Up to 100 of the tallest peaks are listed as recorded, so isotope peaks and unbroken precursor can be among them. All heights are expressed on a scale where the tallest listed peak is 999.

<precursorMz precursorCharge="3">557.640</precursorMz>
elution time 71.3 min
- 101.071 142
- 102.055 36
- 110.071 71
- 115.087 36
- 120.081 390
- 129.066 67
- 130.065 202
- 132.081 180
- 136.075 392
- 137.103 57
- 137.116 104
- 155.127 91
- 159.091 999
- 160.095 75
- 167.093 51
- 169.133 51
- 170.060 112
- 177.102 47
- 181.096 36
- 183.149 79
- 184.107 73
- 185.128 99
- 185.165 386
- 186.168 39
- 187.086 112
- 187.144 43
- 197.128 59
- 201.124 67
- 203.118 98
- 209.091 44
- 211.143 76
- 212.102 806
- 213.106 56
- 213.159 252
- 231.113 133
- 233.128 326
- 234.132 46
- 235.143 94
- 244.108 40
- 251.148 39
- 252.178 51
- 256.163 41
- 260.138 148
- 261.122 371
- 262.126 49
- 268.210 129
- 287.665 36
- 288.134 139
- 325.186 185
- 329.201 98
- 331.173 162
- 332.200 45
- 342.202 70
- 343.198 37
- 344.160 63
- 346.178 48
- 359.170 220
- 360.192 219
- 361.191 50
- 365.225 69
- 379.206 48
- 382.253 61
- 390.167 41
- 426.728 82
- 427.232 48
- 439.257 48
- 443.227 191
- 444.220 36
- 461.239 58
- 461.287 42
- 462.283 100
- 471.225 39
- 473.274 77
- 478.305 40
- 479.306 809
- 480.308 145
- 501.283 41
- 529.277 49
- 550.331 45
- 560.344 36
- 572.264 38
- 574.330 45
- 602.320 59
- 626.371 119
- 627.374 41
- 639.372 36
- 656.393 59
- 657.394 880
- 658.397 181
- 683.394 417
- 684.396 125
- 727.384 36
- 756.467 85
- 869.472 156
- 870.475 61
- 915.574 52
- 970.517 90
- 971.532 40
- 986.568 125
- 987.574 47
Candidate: IVEPYVTWGFPNLK(+8.01), confident
Modifications: a heavy SILAC label on K14; Elemental formula: C76[13C]6H119N15[15N]2O20; Explained intensity: 47%; Cleavages seen: 12 of 13; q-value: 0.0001; Protein match: Ribosomal protein uL30-like (RPL7L1, Q6DKI1); Position in protein: 142-155; Species: Homo sapiens; Precursor neutral mass: 1669.898 Da
Identified fragments: [(155.127, "y1"), (268.210, "y2"), (382.253, "y3"), (479.306, "y4"), (626.371, "y5"), (683.394, "y6"), (869.472, "y7"), (970.517, "y8"), (213.159, "b2"), (342.202, "b3"), (439.257, "b4"), (602.320, "b5"), (137.116, "y1-H2O"), (365.225, "y3-NH3"), (462.283, "y4-NH3"), (426.728, "y7-NH3++"), (185.165, "a2"), (325.186, "internal-PNL"), (359.170, "internal-FPN"), (360.192, "internal-PYV"), (390.167, "internal-EPY"), (444.220, "internal-VTWG"), (461.239, "internal-PYVT"), (102.055, "immonium E"), (120.081, "immonium F"), (136.075, "immonium Y"), (159.091, "immonium W"), (160.095, "immonium W 13C"), (186.168, "a2 13C"), (361.191, "internal-PYV 13C"), (427.232, "y7-NH3++ 13C"), (480.308, "y4 13C"), (627.374, "y5 13C"), (684.396, "y6 13C"), (870.475, "y7 13C")]

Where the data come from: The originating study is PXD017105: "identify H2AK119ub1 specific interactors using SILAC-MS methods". Taxonomy: Homo sapiens. Sample details: strain: HEK293T; material: nuclear extract pull-down; extract: mononucleosome pull-down, in-gel digest; bait: H2AK119ub1 mononucleosome and unmodified H2A mononucleosome mixed. The peptides result from digestion with trypsin. Which instrument and fragmentation? Q Exactive and HCD.